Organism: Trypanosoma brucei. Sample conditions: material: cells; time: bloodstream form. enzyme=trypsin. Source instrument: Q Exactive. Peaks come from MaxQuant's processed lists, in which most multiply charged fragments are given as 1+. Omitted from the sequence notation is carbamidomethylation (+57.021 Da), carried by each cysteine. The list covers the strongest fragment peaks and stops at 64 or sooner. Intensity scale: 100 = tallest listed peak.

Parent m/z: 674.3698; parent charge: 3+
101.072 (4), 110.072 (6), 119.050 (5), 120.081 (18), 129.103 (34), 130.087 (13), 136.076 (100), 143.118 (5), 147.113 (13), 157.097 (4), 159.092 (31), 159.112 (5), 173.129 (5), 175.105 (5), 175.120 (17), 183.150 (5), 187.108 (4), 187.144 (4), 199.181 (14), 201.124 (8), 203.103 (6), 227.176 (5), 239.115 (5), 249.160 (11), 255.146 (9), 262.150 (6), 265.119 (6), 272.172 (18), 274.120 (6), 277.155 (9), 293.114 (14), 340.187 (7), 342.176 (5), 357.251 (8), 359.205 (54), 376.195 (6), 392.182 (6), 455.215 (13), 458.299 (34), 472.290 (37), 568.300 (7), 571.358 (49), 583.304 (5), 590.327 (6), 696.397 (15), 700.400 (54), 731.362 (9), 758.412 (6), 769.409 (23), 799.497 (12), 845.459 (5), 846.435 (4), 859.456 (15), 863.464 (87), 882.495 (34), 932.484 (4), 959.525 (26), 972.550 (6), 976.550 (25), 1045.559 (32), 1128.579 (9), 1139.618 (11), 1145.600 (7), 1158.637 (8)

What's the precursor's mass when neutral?
Subtract 1.00728 from the m/z and multiply the result by 3: 2020.088 Da.

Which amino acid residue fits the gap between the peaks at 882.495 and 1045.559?
It works out to 163.064, which fits tyrosine (Y) (residue mass 163.063).

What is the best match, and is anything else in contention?
1. SVKPLEDIYLYEVLSPR (high, 99%)

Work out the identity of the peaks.
imm. Y at 136.076, a_2 at 159.112, LS-CO internal at 173.129, y_1 at 175.120, b_2 at 187.108, LS internal at 201.124, IY-CO internal at 249.160, y_2-NH3 at 255.146, YE-CO internal at 265.119, y_2 at 272.172, IY internal at 277.155, YE internal at 293.114, PLE internal at 340.187, y_3-NH3 at 342.176, y_3 at 359.205, DIY internal at 392.182, PLED internal at 455.215, y_4 at 472.290, PLEDI internal at 568.300, y_5 at 571.358, y_6 at 700.400, PLEDIY internal at 731.362, b_7 at 769.409, y_7-H2O at 845.459, y_7-NH3 at 846.435, y_7 at 863.464, b_8 at 882.495, y_8-NH3 at 959.525, y_8 at 976.550, b_9 at 1045.559, y_9 at 1139.618, b_10 at 1158.637

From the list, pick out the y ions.
y1, y2, y3, y4, y5, y6, y7, y8 and y9.

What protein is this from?
Sarcalumenin (Tb10.61.1710, Q388B5), residues 36 to 52.

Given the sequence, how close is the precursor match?
The error is -0.3 ppm relative to the theoretical m/z of 674.3700.

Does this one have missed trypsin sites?
None present.